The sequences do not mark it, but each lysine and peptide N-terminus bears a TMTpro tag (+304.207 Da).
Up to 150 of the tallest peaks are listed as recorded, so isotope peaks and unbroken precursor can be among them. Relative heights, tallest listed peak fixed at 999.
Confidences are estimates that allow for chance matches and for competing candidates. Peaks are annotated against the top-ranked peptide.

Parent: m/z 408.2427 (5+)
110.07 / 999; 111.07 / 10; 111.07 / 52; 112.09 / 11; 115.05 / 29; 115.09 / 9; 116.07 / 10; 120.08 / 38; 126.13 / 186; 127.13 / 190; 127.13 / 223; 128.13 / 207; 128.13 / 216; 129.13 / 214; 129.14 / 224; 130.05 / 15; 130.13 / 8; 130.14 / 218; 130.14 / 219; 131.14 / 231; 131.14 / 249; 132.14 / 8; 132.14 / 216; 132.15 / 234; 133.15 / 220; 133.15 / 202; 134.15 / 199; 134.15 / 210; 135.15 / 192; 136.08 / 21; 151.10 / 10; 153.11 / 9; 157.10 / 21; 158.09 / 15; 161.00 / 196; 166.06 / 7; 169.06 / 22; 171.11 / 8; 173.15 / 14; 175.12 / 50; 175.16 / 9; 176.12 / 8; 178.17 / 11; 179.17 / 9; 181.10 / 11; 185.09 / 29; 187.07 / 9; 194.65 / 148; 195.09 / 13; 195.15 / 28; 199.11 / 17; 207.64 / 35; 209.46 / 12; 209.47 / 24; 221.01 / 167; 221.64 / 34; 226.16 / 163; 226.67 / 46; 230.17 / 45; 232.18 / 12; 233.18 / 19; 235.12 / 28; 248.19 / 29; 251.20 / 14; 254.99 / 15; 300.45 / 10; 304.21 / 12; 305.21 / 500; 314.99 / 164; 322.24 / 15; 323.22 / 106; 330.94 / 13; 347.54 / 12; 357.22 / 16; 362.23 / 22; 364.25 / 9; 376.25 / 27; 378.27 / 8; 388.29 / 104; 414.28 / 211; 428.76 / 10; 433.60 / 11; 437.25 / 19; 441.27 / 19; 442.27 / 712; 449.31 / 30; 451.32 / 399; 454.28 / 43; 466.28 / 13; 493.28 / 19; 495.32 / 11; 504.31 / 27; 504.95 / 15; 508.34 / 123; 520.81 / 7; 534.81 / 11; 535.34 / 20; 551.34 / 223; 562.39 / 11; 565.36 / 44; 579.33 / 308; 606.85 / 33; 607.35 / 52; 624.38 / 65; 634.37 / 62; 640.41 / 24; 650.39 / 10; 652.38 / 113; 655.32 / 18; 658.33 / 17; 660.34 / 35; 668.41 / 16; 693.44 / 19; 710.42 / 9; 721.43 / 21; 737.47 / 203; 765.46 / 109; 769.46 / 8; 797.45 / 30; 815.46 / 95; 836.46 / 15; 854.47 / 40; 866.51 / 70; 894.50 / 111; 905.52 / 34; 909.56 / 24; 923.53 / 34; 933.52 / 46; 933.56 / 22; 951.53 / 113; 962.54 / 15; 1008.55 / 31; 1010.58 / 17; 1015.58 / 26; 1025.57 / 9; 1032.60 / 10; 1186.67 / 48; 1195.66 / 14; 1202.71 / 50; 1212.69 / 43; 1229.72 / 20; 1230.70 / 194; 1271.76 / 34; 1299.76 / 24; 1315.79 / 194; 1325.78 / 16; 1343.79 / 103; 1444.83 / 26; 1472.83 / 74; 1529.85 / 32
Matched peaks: 451.32: y1; 226.16: y1^2; 508.34: y2; 565.36: y3; 442.27: b1; 221.64: b1^2; 579.33: b2; 1032.60: b6; 1230.70: b8; 1343.79: b9; 1472.83: b10; 1529.85: b11; 1015.58: b6-NH3; 1212.69: b8-H2O; 606.85: b8-H2O^2; 1325.78: b9-H2O; 414.28: a1; 551.34: a2; 1202.71: a8; 1315.79: a9; 1444.83: a10; 115.05: internal GG; 157.10: internal PS-CO; 169.06: internal EG-H2O; 171.11: internal PT-CO; 181.10: internal PT-H2O; 185.09: internal PS; 187.07: internal EG; 199.11: internal PT; 235.12: internal HP; 357.22: internal SIR; 454.28: internal PSIR; 652.38: internal PSIRPT; 110.07: immonium H; 112.09: immonium R-NH3; 305.21: tag ion; 126.13: reporter; 127.13: reporter; 127.13: reporter; 128.13: reporter; 128.13: reporter; 129.13: reporter; 129.14: reporter; 130.13: reporter; 130.14: reporter; 130.14: reporter; 131.14: reporter; 131.14: reporter; 132.14: reporter; 132.14: reporter; 132.15: reporter; 133.15: reporter; 133.15: reporter; 134.15: reporter; 134.15: reporter; 135.15: reporter; 111.07: immonium H 13C; 226.67: y1^2 13C
Shortlist:
  HHPSIRPTLEGGK (near certain)
PTMs: only the fixed ones | Formula: C78[13C]14H151N23[15N]4O24 | Error: -0.3 ppm | Matched intensity: 73% | Bond coverage: 8 of 12 | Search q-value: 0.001 | From protein: Electron transfer flavoprotein-ubiquinone oxidoreductase, mitochondrial (ETFDH, Q16134) | Protein positions: 345-357 | Protein's organism: Homo sapiens | Residues whose order the peaks leave open: P3-R6, P7-T8

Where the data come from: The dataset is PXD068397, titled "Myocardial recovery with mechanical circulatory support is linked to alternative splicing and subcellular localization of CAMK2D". Sampled organism(s): Homo sapiens. Digestion was done with trypsin. Data acquired on Q Exactive HF-X. Note that fragments of known charge are reported as if singly charged.